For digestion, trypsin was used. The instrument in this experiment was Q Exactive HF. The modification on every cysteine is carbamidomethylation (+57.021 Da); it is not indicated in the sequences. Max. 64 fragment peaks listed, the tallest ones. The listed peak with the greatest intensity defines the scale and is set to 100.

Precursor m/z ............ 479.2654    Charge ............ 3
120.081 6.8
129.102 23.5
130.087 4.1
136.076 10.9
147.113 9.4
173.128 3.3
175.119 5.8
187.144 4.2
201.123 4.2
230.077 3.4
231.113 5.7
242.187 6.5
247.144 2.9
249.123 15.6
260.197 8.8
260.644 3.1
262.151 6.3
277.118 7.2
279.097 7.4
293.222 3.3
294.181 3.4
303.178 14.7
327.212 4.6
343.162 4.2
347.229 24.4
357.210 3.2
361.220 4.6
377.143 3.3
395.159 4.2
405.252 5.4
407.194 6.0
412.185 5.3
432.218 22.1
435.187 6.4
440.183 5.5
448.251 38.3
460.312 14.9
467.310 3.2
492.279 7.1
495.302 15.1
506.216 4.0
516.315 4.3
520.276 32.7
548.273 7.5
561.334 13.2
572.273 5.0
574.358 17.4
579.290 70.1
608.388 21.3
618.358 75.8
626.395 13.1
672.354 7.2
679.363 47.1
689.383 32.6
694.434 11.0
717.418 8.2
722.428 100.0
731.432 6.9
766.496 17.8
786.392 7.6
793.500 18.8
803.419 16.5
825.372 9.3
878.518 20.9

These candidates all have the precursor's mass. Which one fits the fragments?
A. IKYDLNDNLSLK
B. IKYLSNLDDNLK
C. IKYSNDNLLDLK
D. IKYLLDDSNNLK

Chosen: A (IKYDLNDNLSLK). The matched b and y ions number 11 for A, 4 for B, 5 for C and 4 for D.

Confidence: confident
Annotation: 129.102 y1-H2O+ | 130.087 y1-NH3+ | 136.076 immonium Y | 147.113 y1+ | 242.187 b2+ | 260.197 y2+ | 260.644 b4++ | 343.162 internal DLN | 347.229 y3+ | 405.252 b3+ | 407.194 internal KYD | 460.312 y4+ | 492.279 a4+ | 520.276 b4+ | 574.358 y5+ | 672.354 y6-NH3+ | 689.383 y6+ | 786.392 y7-NH3+ | 803.419 y7+